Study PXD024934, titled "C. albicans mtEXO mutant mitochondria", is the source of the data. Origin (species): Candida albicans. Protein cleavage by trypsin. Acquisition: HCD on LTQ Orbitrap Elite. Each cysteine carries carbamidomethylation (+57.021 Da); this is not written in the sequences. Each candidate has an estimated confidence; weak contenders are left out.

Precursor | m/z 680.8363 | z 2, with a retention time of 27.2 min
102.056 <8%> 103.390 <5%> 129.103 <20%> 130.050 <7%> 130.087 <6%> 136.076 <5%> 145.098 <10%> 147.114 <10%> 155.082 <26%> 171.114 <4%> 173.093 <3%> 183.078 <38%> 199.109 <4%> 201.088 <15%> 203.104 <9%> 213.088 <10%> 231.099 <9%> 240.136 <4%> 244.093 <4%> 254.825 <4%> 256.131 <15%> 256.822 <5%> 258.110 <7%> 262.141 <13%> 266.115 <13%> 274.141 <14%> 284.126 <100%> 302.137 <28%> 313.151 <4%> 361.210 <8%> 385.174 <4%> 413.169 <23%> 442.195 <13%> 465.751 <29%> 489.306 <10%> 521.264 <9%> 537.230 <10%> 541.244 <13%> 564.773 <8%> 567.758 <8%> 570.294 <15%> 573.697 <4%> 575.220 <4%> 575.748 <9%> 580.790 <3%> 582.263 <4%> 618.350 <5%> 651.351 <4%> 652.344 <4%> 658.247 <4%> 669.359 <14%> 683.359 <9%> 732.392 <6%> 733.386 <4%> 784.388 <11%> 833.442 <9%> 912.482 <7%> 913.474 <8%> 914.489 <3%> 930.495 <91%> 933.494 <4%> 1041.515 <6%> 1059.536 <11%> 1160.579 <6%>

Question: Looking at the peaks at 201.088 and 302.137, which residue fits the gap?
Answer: A residue mass of 101.048, that of threonine (T), matches the observed gap of 101.049.

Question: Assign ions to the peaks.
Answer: 102.056 = a1; 129.103 = y1-H2O; 130.050 = b1; 130.087 = y1-NH3; 147.114 = y1; 171.114 = internal PT-CO; 173.093 = a2; 183.078 = b2-H2O; 199.109 = internal PT; 201.088 = b2; 203.104 = internal TE-CO; 213.088 = internal TE-H2O; 231.099 = internal TE; 244.093 = internal NE; 262.141 = y2; 274.141 = a3; 284.126 = b3-H2O; 302.137 = b3; 313.151 = internal PTN; 361.210 = y3; 413.169 = b4-H2O; 442.195 = internal EPTN; 465.751 = y8^2; 489.306 = y4; 521.264 = y9-H2O^2; 570.294 = internal PTNEK; 618.350 = y5; 669.359 = internal PTNEKV; 732.392 = y6; 833.442 = y7; 912.482 = y8-H2O; 913.474 = y8-NH3; 930.495 = y8; 1059.536 = y9; 1160.579 = y10

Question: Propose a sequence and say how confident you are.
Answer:
- [+42.0106]-SATEPTNEKVDK, 0.99

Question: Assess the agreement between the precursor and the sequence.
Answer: m/z calculated: 680.8332. Resulting error: +4.6 ppm.

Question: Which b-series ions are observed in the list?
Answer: b1, b2 and b3.